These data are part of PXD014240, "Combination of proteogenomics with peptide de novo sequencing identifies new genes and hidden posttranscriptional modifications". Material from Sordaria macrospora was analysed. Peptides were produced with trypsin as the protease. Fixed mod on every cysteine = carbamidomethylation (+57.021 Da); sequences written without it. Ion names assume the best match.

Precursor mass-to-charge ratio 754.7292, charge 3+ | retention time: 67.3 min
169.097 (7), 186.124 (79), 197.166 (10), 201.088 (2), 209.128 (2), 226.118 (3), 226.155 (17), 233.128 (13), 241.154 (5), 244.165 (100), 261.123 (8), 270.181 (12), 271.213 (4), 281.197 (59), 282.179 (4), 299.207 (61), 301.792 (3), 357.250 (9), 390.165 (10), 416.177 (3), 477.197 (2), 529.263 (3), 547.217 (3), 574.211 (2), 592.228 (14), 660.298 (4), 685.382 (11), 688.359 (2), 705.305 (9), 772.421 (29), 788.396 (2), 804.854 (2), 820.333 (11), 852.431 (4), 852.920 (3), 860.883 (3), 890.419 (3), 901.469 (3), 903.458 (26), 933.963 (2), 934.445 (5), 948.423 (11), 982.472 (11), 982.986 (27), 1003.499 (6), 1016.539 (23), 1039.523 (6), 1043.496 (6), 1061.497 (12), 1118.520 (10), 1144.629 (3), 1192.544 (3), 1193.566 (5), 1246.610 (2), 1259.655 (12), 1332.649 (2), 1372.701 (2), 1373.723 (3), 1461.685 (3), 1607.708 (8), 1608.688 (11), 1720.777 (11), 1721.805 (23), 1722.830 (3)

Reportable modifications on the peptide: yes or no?
No, none to report.

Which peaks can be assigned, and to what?
244.17: y2; 186.12: b2; 299.21: b3; 281.20: b3-18; 772.42: y8; 903.46: y9; 1016.54: y10; 226.16: y2-18; 233.13: PY-28 internal; 1259.66: y12; 982.47: y18^2; 685.38: y7; 1118.52: b10; 390.17: PYE internal; 357.25: y3; 705.31: PYESDI internal; 261.12: PY internal; 169.10: b2-17; 1003.50: b9; 282.18: b3-17; 271.21: a3; 852.43: y16^2; 890.42: b8; 1144.63: y11; 688.36: b6; 933.96: y17^2; 1246.61: b11; 477.20: PYES internal; 201.09: AE internal

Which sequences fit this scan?
GKLPYESDIDKLMSGAAEIPK 99%

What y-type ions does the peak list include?
y2, y3, y7, y8, y9, y10, y11, y12, y16, y17 and y18.

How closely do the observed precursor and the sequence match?
The mass error is +2.0 ppm, as the calculated m/z is 754.7277.

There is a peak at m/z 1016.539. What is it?
m/z 1016.539 represents y10, namely the last 10 residues (LMSGAAEIPK), charge 1+.